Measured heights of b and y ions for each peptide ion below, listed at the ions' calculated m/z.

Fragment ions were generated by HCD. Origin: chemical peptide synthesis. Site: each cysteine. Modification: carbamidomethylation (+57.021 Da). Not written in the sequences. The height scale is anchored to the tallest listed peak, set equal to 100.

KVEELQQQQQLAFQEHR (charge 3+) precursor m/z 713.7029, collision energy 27
175.119 | 14 = y1
228.171 | 5 = b2
285.143 | 2 = y4^2
312.178 | 17 = y2
357.213 | 10 = b3
358.677 | 9 = y5^2
364.203 | 6 = b6^2
394.196 | 10 = y6^2
428.232 | 8 = b7^2
441.220 | 14 = y3
450.738 | 8 = y7^2
486.256 | 9 = b4
492.261 | 11 = b8^2
514.767 | 5 = y8^2
556.291 | 21 = b9^2
569.279 | 23 = y4
578.797 | 7 = y9^2
599.340 | 27 = b5
620.320 | 33 = b10^2
642.826 | 5 = y10^2
676.862 | 18 = b11^2
706.855 | 6 = y11^2
712.381 | 6 = b12^2
716.347 | 62 = y5
727.398 | 29 = b6
770.884 | 7 = y12^2
787.385 | 100 = y6
827.426 | 9 = y13^2
855.457 | 20 = b7
891.948 | 8 = y14^2
900.469 | 57 = y7
914.465 | 2 = b15^2
956.469 | 30 = y15^2
982.995 | 4 = b16^2
983.516 | 23 = b8
1006.003 | 20 = y16^2
1028.527 | 34 = y8
1111.574 | 14 = b9
1156.586 | 16 = y9
1239.633 | 9 = b10
1284.644 | 5 = y10
1352.717 | 2 = b11
1412.703 | 2 = y11
1423.754 | 3 = b12
1570.822 | 1 = b13

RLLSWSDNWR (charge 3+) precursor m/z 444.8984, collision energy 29
175.119 | 15 = y1
270.192 | 13 = b2
339.154 | 2 = y5^2
361.198 | 17 = y2
383.277 | 36 = b3
470.309 | 78 = b4
475.241 | 51 = y3
590.268 | 61 = y4
656.388 | 20 = b5
677.300 | 100 = y5
743.420 | 4 = b6
858.447 | 5 = b7
863.379 | 8 = y6

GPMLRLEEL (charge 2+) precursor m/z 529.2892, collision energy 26
132.102 | 95 = y1
155.081 | 43 = b2
261.145 | 14 = y2
286.122 | 23 = b3
399.221 | 23 = b7^2
463.742 | 47 = b8^2
500.778 | 47 = y8^2
555.307 | 22 = b5
659.372 | 32 = y5
668.391 | 20 = b6
772.456 | 68 = y6
797.434 | 72 = b7
903.497 | 100 = y7
926.476 | 82 = b8

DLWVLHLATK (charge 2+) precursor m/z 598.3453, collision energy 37
147.113 | 43 = y1
229.118 | 36 = b2
248.160 | 46 = y2
319.198 | 46 = y3
415.198 | 64 = b3
432.282 | 61 = y4
484.290 | 14 = y8^2
514.266 | 21 = b4
569.341 | 75 = y5
627.350 | 7 = b5
682.425 | 100 = y6
764.409 | 11 = b6
781.493 | 68 = y7
877.493 | 7 = b7
948.530 | 4 = b8
967.572 | 32 = y8

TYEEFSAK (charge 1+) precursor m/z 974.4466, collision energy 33
147.113 | 28 = y1
218.150 | 38 = y2
265.118 | 87 = b2
305.182 | 96 = y3
394.161 | 77 = b3
452.250 | 100 = y4
523.203 | 67 = b4
581.293 | 51 = y5
670.272 | 12 = b5
710.336 | 39 = y6
757.304 | 7 = b6
873.399 | 13 = y7

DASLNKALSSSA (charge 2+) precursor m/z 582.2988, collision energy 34
177.087 | 100 = y2
187.071 | 60 = b2
264.119 | 18 = y3
274.103 | 44 = b3
315.166 | 7 = b6^2
350.685 | 4 = b7^2
351.151 | 7 = y4
387.187 | 4 = b4
407.227 | 1 = b8^2
450.743 | 2 = b9^2
501.230 | 8 = b5
535.272 | 2 = y6
629.325 | 9 = b6
663.367 | 12 = y7
700.362 | 47 = b7
777.410 | 33 = y8
813.446 | 25 = b8
890.494 | 11 = y9
900.479 | 9 = b9
977.526 | 15 = y10
987.511 | 4 = b10

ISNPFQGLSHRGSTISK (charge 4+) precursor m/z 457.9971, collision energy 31
147.113 | 25 = y1
201.123 | 27 = b2
234.145 | 36 = y2
315.166 | 14 = b3
324.846 | 1 = y9^3
347.229 | 2 = y3
374.719 | 1 = y7^2
381.547 | 2 = y11^3
412.219 | 21 = b4
413.219 | 4 = b11^3
443.249 | 7 = y8^2
448.277 | 2 = y4
486.765 | 38 = y9^2
505.607 | 56 = y14^3
532.615 | 8 = b15^3
543.307 | 15 = y10^2
559.287 | 5 = b5
571.817 | 100 = y11^2
592.330 | 5 = y6
619.325 | 5 = b11^2
635.847 | 63 = y12^2
709.381 | 49 = y13^2
744.367 | 4 = b7
748.431 | 4 = y7
757.907 | 57 = y14^2
885.490 | 2 = y8
972.522 | 10 = y9
1142.628 | 6 = y11

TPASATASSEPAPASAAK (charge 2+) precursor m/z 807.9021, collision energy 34
147.113 | 8 = y1
199.108 | 41 = b2
218.150 | 12 = y2
270.145 | 36 = b3
289.187 | 10 = y3
357.177 | 23 = b4
376.219 | 21 = y4
428.214 | 19 = b5
447.256 | 4 = y5
529.262 | 8 = b6
544.309 | 100 = y6
600.299 | 5 = b7
615.346 | 7 = y7
687.331 | 4 = b8
712.399 | 87 = y8
757.378 | 5 = y17^2
841.441 | 9 = y9
903.405 | 5 = b10
928.473 | 19 = y10
1015.505 | 37 = y11
1071.495 | 4 = b12
1086.543 | 26 = y12
1187.590 | 27 = y13
1258.627 | 12 = y14
1345.659 | 12 = y15
1416.697 | 7 = y16

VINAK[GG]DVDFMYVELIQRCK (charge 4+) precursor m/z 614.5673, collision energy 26
147.113 | 5 = y1
213.160 | 78 = b2
327.203 | 7 = b3
378.206 | 4 = b6^2
447.234 | 4 = y10^3
496.256 | 6 = y11^3
523.295 | 13 = y8^2
591.303 | 9 = y4
604.826 | 43 = y9^2
670.347 | 33 = y10^2
686.676 | 21 = y15^3
710.355 | 37 = y16^3
743.881 | 52 = y11^2
748.370 | 100 = y17^3
755.405 | 9 = b6
786.064 | 20 = y18^3
801.394 | 65 = y12^2
850.929 | 21 = y13^2
908.442 | 47 = y14^2
946.514 | 6 = y7
1029.511 | 12 = y15^2